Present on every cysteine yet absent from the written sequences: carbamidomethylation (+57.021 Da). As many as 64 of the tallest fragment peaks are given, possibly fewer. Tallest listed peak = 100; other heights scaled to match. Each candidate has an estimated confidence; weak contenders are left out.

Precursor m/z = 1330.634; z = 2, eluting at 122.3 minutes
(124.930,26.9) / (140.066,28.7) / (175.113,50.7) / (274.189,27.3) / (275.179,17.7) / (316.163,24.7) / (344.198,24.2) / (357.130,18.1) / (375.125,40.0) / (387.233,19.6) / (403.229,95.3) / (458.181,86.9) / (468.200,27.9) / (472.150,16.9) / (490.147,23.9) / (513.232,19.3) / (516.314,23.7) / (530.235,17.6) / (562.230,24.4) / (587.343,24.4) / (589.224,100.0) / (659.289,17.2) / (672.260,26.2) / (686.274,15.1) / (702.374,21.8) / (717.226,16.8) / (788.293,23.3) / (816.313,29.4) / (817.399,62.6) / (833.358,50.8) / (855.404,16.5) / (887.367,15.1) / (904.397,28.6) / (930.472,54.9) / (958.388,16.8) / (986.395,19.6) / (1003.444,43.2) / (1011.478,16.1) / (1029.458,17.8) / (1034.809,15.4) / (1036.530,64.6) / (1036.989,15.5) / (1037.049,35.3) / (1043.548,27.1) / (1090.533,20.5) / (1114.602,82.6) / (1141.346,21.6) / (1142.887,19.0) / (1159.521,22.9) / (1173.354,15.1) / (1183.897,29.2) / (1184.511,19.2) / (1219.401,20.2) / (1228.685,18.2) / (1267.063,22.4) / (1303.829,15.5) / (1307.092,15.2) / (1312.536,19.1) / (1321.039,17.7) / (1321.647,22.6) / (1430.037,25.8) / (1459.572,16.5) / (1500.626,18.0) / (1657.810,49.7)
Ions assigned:
- y2, 274.189
- y3, 403.229
- y4, 516.314
- y5, 587.343
- y6, 702.374
- y7, 817.399
- y8, 930.472
- y9, 1043.548
- y10, 1114.602
- y15, 1657.810
- y19^2+, 1036.530
- b4, 458.181
- b5, 589.224
- b6, 686.274
- b7, 833.358
- b8, 904.397
- b9, 1003.444
- b7-17, 816.313
- b8-17, 887.367
- precursor-18^2+, 1321.647
- int. PFA, 316.163
Assignment: VDENMPFAVEDADIAILDDALEVR (near certain)
Mods: none | Monoisotopic mass: 2659.2687 Da | Explained intensity: 51% | Precursor neutral mass: 2659.253 Da | Order taken from the database: V1-N4, E10-I14, V23-R24

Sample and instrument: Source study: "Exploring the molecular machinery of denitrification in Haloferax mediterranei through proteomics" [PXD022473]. Organism: Haloferax mediterranei ATCC 33500. Experimental condition: strain: R-4 (ATCC 33500); material: membrane fraction (detergent micelles); genotype: wild type; treatment: anaerobic with 50 mM nitrate (denitrifying); time: 6 days anaerobic incubation; medium: 20% salt water with 0.5% yeast extract; extract: Triton X-100 solubilised membrane proteins; method: reversed-phase peptide LC, positive ESI QTOF, Auto MS/MS. The digesting enzyme was trypsin. MS2 fragmentation method: CID.